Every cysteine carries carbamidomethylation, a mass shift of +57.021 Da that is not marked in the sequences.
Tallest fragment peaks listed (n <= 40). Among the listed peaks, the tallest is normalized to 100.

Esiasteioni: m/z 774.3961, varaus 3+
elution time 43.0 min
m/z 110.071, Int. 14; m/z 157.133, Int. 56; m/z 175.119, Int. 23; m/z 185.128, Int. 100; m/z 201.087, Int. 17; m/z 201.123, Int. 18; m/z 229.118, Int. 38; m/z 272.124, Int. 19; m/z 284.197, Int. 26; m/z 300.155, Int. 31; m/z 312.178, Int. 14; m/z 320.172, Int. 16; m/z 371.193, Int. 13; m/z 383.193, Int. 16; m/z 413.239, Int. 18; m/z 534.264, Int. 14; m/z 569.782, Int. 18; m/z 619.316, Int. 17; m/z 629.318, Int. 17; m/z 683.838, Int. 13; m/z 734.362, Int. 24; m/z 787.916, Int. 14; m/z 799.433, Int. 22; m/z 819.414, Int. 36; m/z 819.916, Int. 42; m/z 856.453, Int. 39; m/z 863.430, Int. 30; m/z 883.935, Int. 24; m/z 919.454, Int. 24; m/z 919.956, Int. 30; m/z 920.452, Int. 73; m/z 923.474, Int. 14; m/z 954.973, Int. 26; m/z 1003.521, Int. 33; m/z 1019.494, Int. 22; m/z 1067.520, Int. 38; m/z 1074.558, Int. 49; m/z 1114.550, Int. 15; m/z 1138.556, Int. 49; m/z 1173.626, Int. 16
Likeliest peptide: ALVEAAEGLTEVAFGPHSVMHR, very likely, 85%
Mods: none | Theoretical neutral mass: 2320.1634 Da | Share of listed intensity explained: 79% | Neutral mass: 2320.166 Da
Annotated peaks: 185.128 = b2; 920.452 = y8; 157.133 = a2; 1138.556 = y10; 819.916 = y15(2+)+i; 229.118 = int VE; 1067.520 = y9; 819.414 = y15(2+); 300.155 = int VEA; 863.430 = y7; 919.956 = y17(2+)+i; 284.197 = b3; 954.973 = y18(2+); 919.454 = y17(2+); 734.362 = y13(2+); 883.935 = y16(2+); 175.119 = y1; 1019.494 = y19(2+); 272.124 = int EAA; 569.782 = y10(2+); 413.239 = b4; 201.123 = int VE-28; 201.087 = int EA; 629.318 = y5; 619.316 = y11(2+); 534.264 = y9(2+); 312.178 = y2; 110.071 = imm H; 371.193 = int VEAA; 683.838 = y12(2+)

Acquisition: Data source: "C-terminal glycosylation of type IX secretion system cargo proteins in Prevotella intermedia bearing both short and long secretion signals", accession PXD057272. Species sampled: Prevotella intermedia ATCC 25611 = DSM 20706. Experimental condition: strain: ATCC 25611; medium: brain-heart infusion and tryptic soy broth with hemin, vitamin K and cysteine; time: 24 h growth. Cleaved with trypsin. Instrument: Orbitrap Fusion Lumos.